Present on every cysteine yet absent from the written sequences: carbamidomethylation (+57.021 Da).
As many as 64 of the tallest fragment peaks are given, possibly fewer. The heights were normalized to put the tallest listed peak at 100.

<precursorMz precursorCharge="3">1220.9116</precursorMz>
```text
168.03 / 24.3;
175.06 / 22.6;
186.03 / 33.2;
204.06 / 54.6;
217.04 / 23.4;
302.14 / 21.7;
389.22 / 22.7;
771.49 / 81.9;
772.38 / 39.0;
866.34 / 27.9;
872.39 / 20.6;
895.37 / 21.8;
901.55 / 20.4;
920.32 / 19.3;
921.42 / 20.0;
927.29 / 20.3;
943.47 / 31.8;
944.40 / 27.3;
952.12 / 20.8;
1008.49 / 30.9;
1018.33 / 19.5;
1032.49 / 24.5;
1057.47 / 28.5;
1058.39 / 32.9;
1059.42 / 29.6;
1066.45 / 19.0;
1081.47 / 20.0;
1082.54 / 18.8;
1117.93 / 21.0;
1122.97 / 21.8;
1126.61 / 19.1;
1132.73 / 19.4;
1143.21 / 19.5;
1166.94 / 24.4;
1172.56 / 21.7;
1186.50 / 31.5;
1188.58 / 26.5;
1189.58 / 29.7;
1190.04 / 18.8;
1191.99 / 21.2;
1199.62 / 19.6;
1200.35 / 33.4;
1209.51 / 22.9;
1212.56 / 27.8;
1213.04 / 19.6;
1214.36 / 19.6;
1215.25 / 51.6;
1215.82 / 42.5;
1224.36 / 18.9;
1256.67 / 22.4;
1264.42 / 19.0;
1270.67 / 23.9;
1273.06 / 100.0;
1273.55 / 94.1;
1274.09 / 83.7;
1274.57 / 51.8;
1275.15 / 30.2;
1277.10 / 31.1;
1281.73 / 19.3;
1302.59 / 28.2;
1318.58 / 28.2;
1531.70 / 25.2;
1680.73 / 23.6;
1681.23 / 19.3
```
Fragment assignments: 175.06 = y1, 389.22 = y3, 771.49 = y7, 772.38 = y7 M+1, 872.39 = y8, 943.47 = y9, 952.12 = b16^2, 1008.49 = y27^3, 1058.39 = y10, 1122.97 = b19^2, 1189.58 = y11, 1215.25 = p-18^3, 1302.59 = b22^2, 1318.58 = y12 or b10, 1531.70 = y14
Possible sequences: {"KNHEEEM[Oxidation]KEFSNQVVGQVNVEMDATPGIDLTR": "85%", "KNHEEEMKEFSNQVVGQVNVEM[Oxidation]DATPGIDLTR": "5%"}
Theoretical neutral mass: 3659.7196 Da; Precursor error: -1.8 ppm; Backbone bonds with an ion: 11 of 31; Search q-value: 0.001; Protein's organism: Homo sapiens; Observed mass: 3659.713 Da; Stretches of unproven order: K1-E5, E6-G16, Q17-V18, V20-E21, P26-D29, L30-T31

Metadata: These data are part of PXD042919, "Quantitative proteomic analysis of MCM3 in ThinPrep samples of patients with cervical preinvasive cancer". The material is from Homo sapiens. Sample details: material: cervical cytology cells (ThinPrep liquid-based sample); method: Orbitrap Fusion, DDA. Digestion enzyme: trypsin. The fragment scans are low resolution (about ±0.5 m/z).